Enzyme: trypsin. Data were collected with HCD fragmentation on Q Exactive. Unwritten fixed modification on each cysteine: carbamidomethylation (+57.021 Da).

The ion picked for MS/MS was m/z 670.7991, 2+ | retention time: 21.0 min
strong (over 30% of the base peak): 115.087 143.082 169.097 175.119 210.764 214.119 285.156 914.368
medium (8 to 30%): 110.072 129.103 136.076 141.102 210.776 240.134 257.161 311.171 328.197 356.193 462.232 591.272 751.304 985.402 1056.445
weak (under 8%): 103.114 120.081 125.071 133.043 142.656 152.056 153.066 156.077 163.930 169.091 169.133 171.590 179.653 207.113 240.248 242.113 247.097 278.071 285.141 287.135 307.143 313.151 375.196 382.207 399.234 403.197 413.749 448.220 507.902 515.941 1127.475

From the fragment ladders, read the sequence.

A neutral mass of 1339.584 Da follows from the precursor at m/z 670.7991 with charge 2+.

From a start of water plus a proton (19.018), the y ions read from the C-terminal end:
y1 175.119: +156.101 = R
y3 375.196: +200.077 = possibly A + E
y4 462.232: +87.036 = S
y5 591.272: +129.040 = E
y6 751.304: +160.032 = C(+57.02)
y7 914.368: +163.064 = Y
y8 985.402: +71.034 = A
y9 1056.445: +71.043 = A
y10 1127.475: +71.030 = A
The last y ion falls 213.12 short of MH+, which corresponds to possibly G + R, or N + V

b series, read from the N-terminus, starting from a proton (1.007):
b2 143.082: +142.075 = perhaps A + A
b3 214.119: +71.037 = A
b4 285.156: +71.037 = A
b5 356.193: +71.037 = A

Together the steps give (142.075 Da)AAAAYCES(200.077 Da)R, with each open stretch written as its mass.

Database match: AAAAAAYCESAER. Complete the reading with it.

- AA: calculated 142.074, observed 142.075
- AE: calculated 200.080, observed 200.077
Peptide mass: 1339.583 Da (calculated).

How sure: 0.99
Fragment matches: 115.087 (a(2)) | 125.071 (b(2)-H2O) | 133.043 (imm. C(cam)) | 136.076 (imm. Y) | 143.082 (b(2)) | 175.119 (y(1)) | 214.119 (b(3)) | 257.161 (a(4)) | 285.156 (b(4)) | 287.135 (y(2)-NH3) | 328.197 (a(5)) | 356.193 (b(5)) | 375.196 (y(3)) | 462.232 (y(4)) | 591.272 (y(5)) | 751.304 (y(6)) | 914.368 (y(7)) | 985.402 (y(8)) | 1056.445 (y(9)) | 1127.475 (y(10))